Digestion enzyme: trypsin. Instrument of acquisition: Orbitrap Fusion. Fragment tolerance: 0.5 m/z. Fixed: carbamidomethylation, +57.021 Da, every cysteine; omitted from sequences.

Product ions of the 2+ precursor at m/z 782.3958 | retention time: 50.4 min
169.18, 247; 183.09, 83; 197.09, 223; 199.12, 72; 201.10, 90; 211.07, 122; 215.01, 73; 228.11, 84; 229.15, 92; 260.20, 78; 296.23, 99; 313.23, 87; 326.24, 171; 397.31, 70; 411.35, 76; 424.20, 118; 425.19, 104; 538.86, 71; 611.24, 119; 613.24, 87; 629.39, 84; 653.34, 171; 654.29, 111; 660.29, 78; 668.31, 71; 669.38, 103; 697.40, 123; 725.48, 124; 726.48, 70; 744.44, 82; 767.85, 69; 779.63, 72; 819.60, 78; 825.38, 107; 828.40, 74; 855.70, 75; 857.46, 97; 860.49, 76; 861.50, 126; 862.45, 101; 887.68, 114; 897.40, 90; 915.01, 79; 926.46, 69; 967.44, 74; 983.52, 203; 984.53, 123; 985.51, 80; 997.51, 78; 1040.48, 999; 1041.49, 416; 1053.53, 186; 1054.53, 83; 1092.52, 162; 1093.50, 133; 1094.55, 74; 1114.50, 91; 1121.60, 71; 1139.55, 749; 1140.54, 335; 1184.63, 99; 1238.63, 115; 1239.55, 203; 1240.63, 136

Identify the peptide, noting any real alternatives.
DLPVVGGTGDFVMTR - firm

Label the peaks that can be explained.
201.10,a_2
211.07,b_2-H2O
229.15,b_2
326.24,b_3
397.31,a_4
653.34,y_5
668.31,y_13++
825.38,y_7
926.46,y_8
983.52,y_9
984.53,y_9 M+1
1040.48,y_10
1041.49,y_10 M+1
1121.60,y_11-H2O
1139.55,y_11
1140.54,y_11 M+1
1238.63,y_12